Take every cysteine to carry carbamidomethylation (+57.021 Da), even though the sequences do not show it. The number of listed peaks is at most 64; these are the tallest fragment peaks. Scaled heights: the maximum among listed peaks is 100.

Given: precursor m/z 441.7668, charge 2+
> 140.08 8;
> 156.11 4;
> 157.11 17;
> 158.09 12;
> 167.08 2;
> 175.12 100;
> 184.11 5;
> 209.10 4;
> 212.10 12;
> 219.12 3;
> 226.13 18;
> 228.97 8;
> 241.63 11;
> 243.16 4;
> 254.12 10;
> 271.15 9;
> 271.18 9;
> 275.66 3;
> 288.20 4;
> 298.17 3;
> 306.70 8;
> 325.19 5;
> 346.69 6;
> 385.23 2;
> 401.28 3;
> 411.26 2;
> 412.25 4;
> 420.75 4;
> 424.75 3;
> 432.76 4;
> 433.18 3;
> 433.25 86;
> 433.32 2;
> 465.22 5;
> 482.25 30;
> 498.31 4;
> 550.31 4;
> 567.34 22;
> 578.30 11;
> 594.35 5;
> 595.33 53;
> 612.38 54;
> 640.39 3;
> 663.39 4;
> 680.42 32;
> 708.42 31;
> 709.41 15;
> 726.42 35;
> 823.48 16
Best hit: RNPNIIR
Match confidence: confident
Mods: none
Calculated monoisotopic mass: 881.5195 Da
Intensity explained: 82%
Backbone bonds with an ion: 5 of 6
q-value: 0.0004
Stretches of unproven order: P3-N4
Assigned peaks: 175.12: y1, 288.20: y2, 612.38: y5, 306.70: y5++, 726.42: y6, 271.15: b2, 482.25: b4, 241.63: b4++, 595.33: b5, 298.17: b5++, 708.42: b6, 157.11: y1-H2O, 158.09: y1-NH3, 271.18: y2-NH3, 498.31: y4-NH3, 254.12: b2-NH3, 465.22: b4-NH3, 578.30: b5-NH3, 243.16: a2, 567.34: a5, 680.42: a6, 432.76: prec-H2O++, 433.25: prec-NH3++, 184.11: internal NP-CO, 212.10: internal NP, 325.19: internal PNI

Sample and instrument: The sample: organism: Metallosphaera javensis and Candidatus Micrarchaeota ARM-1; material: whole cells; treatment: co-culture with symbiont ARM-1. The proteins were cleaved with trypsin. The mass spectrometer used was Orbitrap Exploris 480, with HCD as the fragmentation method.